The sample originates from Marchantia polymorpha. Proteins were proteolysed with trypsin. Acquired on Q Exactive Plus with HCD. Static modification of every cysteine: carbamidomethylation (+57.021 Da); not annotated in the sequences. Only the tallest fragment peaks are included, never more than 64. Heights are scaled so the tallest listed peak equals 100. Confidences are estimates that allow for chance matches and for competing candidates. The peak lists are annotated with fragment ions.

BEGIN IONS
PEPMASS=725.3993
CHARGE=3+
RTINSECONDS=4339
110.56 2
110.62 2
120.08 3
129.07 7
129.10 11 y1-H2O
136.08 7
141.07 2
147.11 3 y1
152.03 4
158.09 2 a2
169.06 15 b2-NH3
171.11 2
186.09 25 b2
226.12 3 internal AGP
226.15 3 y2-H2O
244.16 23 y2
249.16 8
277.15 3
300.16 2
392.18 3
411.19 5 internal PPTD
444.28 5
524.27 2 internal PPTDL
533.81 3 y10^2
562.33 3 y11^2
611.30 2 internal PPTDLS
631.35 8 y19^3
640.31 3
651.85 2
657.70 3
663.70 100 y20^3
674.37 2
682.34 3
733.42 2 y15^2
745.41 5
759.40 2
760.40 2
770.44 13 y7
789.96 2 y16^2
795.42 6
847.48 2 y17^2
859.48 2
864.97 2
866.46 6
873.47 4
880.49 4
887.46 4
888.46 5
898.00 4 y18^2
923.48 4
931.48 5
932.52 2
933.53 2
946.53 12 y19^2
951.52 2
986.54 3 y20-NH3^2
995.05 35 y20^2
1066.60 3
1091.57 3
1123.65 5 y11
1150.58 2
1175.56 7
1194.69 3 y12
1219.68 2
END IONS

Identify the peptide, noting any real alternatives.
GQPPTDLSALAGPAKPQSTLPK (confidence 0.98)